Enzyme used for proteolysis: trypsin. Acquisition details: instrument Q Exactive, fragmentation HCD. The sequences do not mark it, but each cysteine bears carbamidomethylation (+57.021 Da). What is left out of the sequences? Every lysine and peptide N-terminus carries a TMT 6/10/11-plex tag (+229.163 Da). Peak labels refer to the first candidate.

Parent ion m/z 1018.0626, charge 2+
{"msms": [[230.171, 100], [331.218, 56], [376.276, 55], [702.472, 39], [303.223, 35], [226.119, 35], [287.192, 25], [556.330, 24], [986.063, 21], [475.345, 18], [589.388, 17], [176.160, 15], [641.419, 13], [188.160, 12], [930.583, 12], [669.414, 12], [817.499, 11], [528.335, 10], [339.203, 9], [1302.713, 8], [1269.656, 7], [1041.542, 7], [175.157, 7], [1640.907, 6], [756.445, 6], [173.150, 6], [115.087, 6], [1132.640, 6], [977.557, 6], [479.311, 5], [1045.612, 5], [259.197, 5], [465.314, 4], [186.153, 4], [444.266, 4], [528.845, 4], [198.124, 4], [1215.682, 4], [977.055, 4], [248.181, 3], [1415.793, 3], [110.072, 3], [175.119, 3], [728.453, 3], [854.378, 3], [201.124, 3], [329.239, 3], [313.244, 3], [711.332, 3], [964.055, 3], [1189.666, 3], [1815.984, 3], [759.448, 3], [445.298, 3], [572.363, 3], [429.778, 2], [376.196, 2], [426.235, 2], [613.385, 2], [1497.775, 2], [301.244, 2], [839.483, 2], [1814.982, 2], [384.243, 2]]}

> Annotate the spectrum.
y1+ +K	376.28
y2+ +V	475.35
y3+ +N	589.39
y4+ +L	702.47
y5+ +D	817.50
y6+ +I	930.58
y7+ +D	1045.61
y8+ +S	1132.64
b1+ +T	331.22
b3+ +PQ	556.33
b4+ +I	669.41
b5+ +S	756.45
y3-NH3+	572.36
y9-CH4SO+	1215.68
y10-CH4SO+	1302.71
y11-CH4SO+	1415.79
y13-CH4SO+	1640.91
b6-CH4SO+	839.48
b8-CH4SO+	1041.54
b10-CH4SO+	1269.66
a1+	303.22
a3+	528.34
a4+	641.42
a5+	728.45
precursor-CH4SO++	986.06
internal PQ-CO	198.12
internal IS	201.12
internal PQ	226.12
internal PQI	339.20
internal PQIS	426.24
cleaved tag	230.17

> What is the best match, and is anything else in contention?
TPQISM[+15.9949]SDIDLNVK, probability 0.99

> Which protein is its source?
AHNAK nucleoprotein (Ahnak, E9Q616), residues 4294 to 4307.

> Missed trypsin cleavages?
No, none.

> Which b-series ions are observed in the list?
b1, b3, b4 and b5.

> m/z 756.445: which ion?
The peak at m/z 756.445 belongs to b5+, i.e. the first 5 residues (TPQIS), charge 1+.